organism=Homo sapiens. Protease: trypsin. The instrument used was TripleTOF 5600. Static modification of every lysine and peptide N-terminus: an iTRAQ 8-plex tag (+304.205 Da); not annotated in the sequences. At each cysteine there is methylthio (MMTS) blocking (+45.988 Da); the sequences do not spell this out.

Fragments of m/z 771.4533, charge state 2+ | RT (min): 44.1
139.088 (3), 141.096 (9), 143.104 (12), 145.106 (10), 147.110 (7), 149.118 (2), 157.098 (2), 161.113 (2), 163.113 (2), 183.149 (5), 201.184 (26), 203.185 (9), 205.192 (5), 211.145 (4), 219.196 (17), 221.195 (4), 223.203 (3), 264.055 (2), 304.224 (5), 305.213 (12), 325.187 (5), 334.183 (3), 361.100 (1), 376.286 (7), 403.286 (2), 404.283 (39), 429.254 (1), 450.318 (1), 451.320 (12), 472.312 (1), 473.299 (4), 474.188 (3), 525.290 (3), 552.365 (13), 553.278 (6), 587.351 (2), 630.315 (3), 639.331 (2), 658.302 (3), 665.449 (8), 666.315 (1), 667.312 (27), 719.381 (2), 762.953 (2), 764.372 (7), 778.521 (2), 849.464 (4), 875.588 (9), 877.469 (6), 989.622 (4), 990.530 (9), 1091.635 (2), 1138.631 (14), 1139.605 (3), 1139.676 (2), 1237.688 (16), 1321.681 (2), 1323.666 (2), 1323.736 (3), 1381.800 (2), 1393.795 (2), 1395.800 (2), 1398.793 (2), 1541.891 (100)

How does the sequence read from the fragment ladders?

The uncharged mass of the precursor at m/z 771.4533 (2+) is 1540.892 Da.

y ladder, read from the C-terminal end, beginning with water plus a proton (19.018):
y1 451.320: +432.302 = K(+304.21)
y2 552.365: +101.045 = T
y3 665.449: +113.084 = L/I
y4 778.521: +113.072 = L/I
y5 875.588: +97.067 = P
y6 989.622: +114.034 = N
y7 1138.631: +149.009 = C(+45.99)
From the final y ion to the whole peptide (MH+): 403.27 = V with the terminal +304.21

Beginning at a proton (1.007), read the b ions from the N-terminus:
b1 404.283: +403.276 = V with the terminal +304.21
b2 553.278: +148.995 = C(+45.99)
b3 667.312: +114.034 = N
b4 764.372: +97.060 = P
b5 877.469: +113.097 = L/I
MH+ - H2O - last b ion: 646.42 = a gap of unknown composition

The peptide assignment is VCNPIITK, for which the calculated mass is 1540.893 Da. The masses do not tell L from I, so that choice is not read from the ladders.

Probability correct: 99%
Ions assigned: {"305.213": "tag ion", "325.187": "NPI internal", "361.100": "CNP internal", "376.286": "a1", "404.283": "b1", "451.320": "y1", "525.290": "a2", "552.365": "y2", "553.278": "b2", "639.331": "a3", "665.449": "y3", "667.312": "b3", "762.953": "precursor-NH3^2", "764.372": "b4", "778.521": "y4", "849.464": "a5", "875.588": "y5", "877.469": "b5", "989.622": "y6", "990.530": "b6", "1138.631": "y7", "1541.891": "precursor"}